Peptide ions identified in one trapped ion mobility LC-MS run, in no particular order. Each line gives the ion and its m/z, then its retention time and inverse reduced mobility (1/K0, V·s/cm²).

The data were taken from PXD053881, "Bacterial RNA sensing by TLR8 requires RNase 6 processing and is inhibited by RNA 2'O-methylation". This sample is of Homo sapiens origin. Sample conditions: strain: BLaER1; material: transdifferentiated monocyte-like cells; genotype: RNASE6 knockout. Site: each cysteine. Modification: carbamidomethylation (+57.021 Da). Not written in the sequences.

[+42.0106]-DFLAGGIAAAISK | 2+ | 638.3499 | 86.5 min | 0.930
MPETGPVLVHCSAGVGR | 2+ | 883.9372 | 36.8 min | 1.167
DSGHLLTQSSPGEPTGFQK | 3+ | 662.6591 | 39.3 min | 0.859
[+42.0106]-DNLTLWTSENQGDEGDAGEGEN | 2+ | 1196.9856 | 78.7 min | 1.188
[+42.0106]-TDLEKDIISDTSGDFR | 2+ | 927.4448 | 75.2 min | 1.088
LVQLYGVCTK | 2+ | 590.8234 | 43.8 min | 0.898
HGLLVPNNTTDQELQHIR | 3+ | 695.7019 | 43.9 min | 0.928
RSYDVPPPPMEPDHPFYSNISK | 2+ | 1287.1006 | 56.3 min | 1.278
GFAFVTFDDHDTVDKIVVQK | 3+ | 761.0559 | 73.3 min | 0.975
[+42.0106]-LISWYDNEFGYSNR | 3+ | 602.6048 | 85.5 min | 0.834
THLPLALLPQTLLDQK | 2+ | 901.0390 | 82.7 min | 1.134
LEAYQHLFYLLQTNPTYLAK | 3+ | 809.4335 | 86.1 min | 0.950
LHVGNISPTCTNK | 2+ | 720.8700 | 20.0 min | 0.993
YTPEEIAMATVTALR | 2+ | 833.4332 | 87.7 min | 1.146
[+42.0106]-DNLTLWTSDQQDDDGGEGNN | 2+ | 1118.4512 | 78.9 min | 1.174
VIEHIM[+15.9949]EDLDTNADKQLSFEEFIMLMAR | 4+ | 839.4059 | 89.5 min | 0.921
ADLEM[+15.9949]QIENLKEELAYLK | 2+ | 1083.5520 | 88.1 min | 1.308
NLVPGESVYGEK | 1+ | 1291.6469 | 36.9 min | 1.547
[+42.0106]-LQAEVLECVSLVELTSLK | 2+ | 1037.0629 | 93.0 min | 1.218
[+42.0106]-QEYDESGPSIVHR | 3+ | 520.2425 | 29.8 min | 0.815
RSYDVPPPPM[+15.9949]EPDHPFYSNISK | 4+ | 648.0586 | 48.8 min | 0.941
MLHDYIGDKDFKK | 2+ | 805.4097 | 22.5 min | 1.067
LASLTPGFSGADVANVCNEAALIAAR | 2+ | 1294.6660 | 84.3 min | 1.292
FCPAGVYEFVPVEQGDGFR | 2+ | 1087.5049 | 81.5 min | 1.216
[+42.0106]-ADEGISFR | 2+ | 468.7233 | 33.2 min | 0.796
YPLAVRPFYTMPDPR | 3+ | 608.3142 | 68.5 min | 0.854
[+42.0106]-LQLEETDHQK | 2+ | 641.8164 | 21.5 min | 0.955
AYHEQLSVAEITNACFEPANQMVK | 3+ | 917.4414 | 71.3 min | 0.986
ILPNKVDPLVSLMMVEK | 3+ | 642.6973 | 81.4 min | 0.844
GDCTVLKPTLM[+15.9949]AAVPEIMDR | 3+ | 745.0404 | 71.4 min | 0.881
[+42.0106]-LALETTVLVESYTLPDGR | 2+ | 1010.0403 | 88.6 min | 1.255
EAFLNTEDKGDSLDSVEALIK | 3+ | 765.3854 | 78.2 min | 0.931
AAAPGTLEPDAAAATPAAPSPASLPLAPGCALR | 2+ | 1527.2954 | 77.9 min | 1.438
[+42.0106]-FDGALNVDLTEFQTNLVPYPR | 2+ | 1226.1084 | 94.8 min | 1.294